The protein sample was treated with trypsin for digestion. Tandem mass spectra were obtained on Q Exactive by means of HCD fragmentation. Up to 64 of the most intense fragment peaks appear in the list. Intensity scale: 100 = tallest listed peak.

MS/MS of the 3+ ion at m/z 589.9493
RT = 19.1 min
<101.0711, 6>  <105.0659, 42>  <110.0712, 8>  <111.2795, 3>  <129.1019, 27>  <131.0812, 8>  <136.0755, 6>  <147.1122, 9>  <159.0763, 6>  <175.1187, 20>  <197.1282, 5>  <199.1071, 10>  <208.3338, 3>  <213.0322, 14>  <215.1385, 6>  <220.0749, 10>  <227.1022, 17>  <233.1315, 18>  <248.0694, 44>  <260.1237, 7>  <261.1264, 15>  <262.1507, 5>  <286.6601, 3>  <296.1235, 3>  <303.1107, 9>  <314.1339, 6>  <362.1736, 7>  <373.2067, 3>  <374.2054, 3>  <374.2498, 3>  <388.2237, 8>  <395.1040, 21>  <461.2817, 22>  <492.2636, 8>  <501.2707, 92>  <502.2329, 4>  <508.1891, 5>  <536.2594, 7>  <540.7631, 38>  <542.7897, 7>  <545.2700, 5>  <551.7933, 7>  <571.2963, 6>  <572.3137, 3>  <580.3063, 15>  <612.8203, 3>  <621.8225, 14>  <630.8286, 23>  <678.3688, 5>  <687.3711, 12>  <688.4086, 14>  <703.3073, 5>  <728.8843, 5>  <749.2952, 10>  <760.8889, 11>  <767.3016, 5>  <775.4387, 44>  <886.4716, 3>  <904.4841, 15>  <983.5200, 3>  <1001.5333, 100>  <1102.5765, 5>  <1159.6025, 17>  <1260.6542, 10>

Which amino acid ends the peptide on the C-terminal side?
The residue is arginine (R).

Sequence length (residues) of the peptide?
A total of 16 residues.

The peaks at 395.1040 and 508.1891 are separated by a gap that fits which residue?
The difference is 113.0851, which corresponds to leucine or isoleucine (L/I), residue mass 113.0841.

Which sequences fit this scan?
1) SC[Carbamidomethyl]M[Oxidation]LTGTPESVQSAKR: 99%

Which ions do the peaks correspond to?
101.0711 (imm. Q), 131.0812 (int. TG-CO), 159.0763 (int. TG), 175.1187 (y1), 197.1282 (int. LT-H2O), 199.1071 (int. TP), 215.1385 (int. LT), 220.0749 (a2), 227.1022 (int. PE), 233.1315 (int. M[Oxidation]L-CO), 248.0694 (b2), 260.1237 (int. TGT), 261.1264 (int. M[Oxidation]L), 286.6601 (y5-NH3²⁺), 296.1235 (int. PES-H2O), 314.1339 (int. PES), 362.1736 (int. M[Oxidation]LT), 373.2067 (int. LTGT), 374.2498 (y3), 388.2237 (y7²⁺), 395.1040 (b3), 461.2817 (y4), 492.2636 (y9-H2O²⁺), 501.2707 (y9²⁺), 508.1891 (b4), 542.7897 (y10-H2O²⁺), 551.7933 (y10²⁺), 571.2963 (y11-H2O²⁺), 572.3137 (y5-NH3), 580.3063 (y11²⁺), 621.8225 (y12-H2O²⁺), 630.8286 (y12²⁺), 678.3688 (y13-H2O²⁺), 687.3711 (y13²⁺), 688.4086 (y6), 703.3073 (b7-CH4SO), 728.8843 (y14-CH4SO²⁺), 749.2952 (b7-H2O), 760.8889 (y14²⁺), 767.3016 (b7), 775.4387 (y7), 886.4716 (y8-H2O), 904.4841 (y8), 983.5200 (y9-H2O), 1001.5333 (y9), 1102.5765 (y10), 1159.6025 (y11), 1260.6542 (y12)